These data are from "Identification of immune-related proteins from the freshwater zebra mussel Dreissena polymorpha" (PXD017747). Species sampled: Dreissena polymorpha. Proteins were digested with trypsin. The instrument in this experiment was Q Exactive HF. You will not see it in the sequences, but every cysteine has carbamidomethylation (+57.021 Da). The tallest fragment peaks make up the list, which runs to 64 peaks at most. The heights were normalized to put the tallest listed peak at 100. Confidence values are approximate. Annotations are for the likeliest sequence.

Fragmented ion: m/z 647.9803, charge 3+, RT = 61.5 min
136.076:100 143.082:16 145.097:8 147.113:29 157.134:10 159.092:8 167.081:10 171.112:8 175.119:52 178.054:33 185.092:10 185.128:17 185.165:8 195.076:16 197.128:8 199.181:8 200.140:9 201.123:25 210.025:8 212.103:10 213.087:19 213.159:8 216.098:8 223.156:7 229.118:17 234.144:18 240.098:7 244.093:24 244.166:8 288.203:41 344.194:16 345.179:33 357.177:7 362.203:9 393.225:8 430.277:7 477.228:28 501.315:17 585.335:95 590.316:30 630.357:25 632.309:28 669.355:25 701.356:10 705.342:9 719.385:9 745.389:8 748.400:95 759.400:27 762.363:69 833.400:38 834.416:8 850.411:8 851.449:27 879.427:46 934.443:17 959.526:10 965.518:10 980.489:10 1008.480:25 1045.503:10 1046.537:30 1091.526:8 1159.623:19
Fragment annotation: y1 +K at 147.113 | y2 +S at 234.144 | y3 +Q at 362.203 | y4 +D at 477.228 | y5 +I at 590.316 | y6 +D at 705.342 | y7 +G at 762.363 | y8 +A at 833.400 | y9 +T at 934.443 | b5 at 585.335 | b6 +Y at 748.400 | b8 +ME at 1008.480 | y3-18 at 344.194 | y3-17 at 345.179 | b9-18 at 1091.526 | a8 at 980.489 | internal ID-28 at 201.123 | internal QS at 216.098 | internal ID at 229.118 | internal DQ at 244.093 | internal IDQ at 357.177 | Imm-Y at 136.076
Suggested sequence: SRLIDYMETAGDIDQSK
Confidence in the match: 99%
Mods: none; Formula: C81H132N22O31S; Theoretical neutral mass: 1940.9150 Da; Precursor mass error: +2.1 ppm; Explained intensity: 52%; Cleavages seen: 11 of 16; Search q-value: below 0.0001; Source protein: Transcobalamin-like C-terminal domain-containing protein (DPMN_089122, A0A9D4KVD0); Observed mass: 1940.919 Da; Order not fixed by the main ion series: S1-D5, M7-E8
Further peaks fit a co-eluting peptide: IKGLQDKLSSLEEAAALR/3 at m/z 648.04, with y1 at 175.119 | y2 at 288.203 | y4 at 430.277 | y5 at 501.315 | y6 at 630.357 | y7 at 759.400